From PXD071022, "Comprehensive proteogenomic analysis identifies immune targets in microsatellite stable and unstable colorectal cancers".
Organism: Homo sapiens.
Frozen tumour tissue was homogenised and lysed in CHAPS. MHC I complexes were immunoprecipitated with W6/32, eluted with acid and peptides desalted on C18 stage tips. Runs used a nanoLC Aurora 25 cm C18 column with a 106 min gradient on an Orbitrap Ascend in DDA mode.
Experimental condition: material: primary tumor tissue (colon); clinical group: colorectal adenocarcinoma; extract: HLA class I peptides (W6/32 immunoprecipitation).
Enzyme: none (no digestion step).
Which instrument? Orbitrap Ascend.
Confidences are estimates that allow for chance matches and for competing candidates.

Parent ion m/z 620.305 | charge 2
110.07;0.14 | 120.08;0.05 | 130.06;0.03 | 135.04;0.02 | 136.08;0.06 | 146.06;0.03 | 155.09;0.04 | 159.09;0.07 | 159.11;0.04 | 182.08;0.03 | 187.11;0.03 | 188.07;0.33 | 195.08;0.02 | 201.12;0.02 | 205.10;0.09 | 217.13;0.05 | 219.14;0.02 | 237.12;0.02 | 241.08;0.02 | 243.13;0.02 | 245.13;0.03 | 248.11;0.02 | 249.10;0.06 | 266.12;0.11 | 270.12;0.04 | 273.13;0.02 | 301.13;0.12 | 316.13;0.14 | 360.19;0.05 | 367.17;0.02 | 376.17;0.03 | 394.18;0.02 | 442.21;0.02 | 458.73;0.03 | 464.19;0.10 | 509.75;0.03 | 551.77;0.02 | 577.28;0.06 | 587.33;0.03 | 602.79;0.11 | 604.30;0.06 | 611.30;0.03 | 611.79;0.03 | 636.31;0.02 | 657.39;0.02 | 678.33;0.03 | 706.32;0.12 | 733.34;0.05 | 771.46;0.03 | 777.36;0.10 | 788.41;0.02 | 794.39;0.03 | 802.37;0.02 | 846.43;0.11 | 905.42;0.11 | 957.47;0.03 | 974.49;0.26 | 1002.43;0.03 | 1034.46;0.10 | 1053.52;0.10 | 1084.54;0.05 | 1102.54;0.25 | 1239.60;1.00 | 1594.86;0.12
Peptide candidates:
#1 HQQLEGWRW, 99%
Modifications: none | Theoretical neutral mass: 1238.5945 Da | Share of listed intensity explained: 52% | Bond coverage: 6 of 8 | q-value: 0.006 | Neutral mass: 1238.595 Da | Order not fixed by the main ion series: G6-R8
Annotation:
1239.60	p
974.49	y7
1102.54	y8
110.07	immonium H
846.43	y6
266.12	b2
205.10	y1
159.09	immonium W
249.10	b2-17
604.30	y4
1084.54	y8-18
733.34	y5
611.30	p-18^2
376.17	b3-18
245.13	b4-18^2
611.79	p-17^2
509.75	b8-17^2
957.47	y7-17
394.18	b3
636.31	b5
367.17	y5^2
248.11	b2-18
551.77	y8^2
Probably mixed in: YHYLEAQEW (2+), giving b2 301.13, b3 464.19, b4 577.28, b5 706.32, b6 777.36, b7 905.42, b8 1034.46